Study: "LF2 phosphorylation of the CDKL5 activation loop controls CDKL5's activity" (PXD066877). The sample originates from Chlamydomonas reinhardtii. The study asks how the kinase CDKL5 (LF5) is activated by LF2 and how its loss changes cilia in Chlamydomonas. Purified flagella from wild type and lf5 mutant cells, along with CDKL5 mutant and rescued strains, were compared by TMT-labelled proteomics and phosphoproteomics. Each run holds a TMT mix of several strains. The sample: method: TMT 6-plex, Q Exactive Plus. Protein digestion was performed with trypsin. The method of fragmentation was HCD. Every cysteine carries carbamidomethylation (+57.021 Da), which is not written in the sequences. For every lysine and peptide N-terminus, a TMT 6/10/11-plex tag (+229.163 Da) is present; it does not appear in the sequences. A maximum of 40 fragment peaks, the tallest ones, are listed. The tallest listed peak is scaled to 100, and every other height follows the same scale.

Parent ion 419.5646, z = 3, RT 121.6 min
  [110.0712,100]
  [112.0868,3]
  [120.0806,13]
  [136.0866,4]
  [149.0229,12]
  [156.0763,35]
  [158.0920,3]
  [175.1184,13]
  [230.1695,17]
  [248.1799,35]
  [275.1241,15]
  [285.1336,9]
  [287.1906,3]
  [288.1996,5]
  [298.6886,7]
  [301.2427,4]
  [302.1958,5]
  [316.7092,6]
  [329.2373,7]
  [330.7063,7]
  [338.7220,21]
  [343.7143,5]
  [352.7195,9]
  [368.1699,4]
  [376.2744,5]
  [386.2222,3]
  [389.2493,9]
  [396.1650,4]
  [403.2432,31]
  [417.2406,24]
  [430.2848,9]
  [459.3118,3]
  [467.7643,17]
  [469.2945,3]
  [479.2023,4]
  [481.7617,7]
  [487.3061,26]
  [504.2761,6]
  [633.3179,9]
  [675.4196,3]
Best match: VTGHEDTIR
Posterior probability: 99%
PTMs: only the fixed ones | Theoretical neutral mass: 1255.6724 Da | Precursor mass error: -0.3 ppm | Protein: RING-type domain-containing protein (CHLRE_03g158400v5, A0A2K3DW76) | Measured neutral mass: 1255.672 Da
Fragment matches:
  [110.0712,100] "immonium H"
  [112.0868,3] "immonium R-NH3"
  [120.0806,13] "none"
  [136.0866,4] "none"
  [149.0229,12] "none"
  [156.0763,35] "none"
  [158.0920,3] "y1-NH3"
  [175.1184,13] "y1"
  [230.1695,17] "tag ion"
  [248.1799,35] "none"
  [275.1241,15] "none"
  [285.1336,9] "none"
  [287.1906,3] "none"
  [288.1996,5] "y2"
  [298.6886,7] "none"
  [301.2427,4] "a1"
  [302.1958,5] "none"
  [316.7092,6] "none"
  [329.2373,7] "b1"
  [330.7063,7] "none"
  [338.7220,21] "none"
  [343.7143,5] "none"
  [352.7195,9] "none"
  [368.1699,4] "none"
  [376.2744,5] "none"
  [386.2222,3] "none"
  [389.2493,9] "y3"
  [396.1650,4] "none"
  [403.2432,31] "none"
  [417.2406,24] "none"
  [430.2848,9] "b2"
  [459.3118,3] "a3"
  [467.7643,17] "none"
  [469.2945,3] "b3-H2O"
  [479.2023,4] "none"
  [481.7617,7] "none"
  [487.3061,26] "b3"
  [504.2761,6] "y4"
  [633.3179,9] "y5"
  [675.4196,3] "none"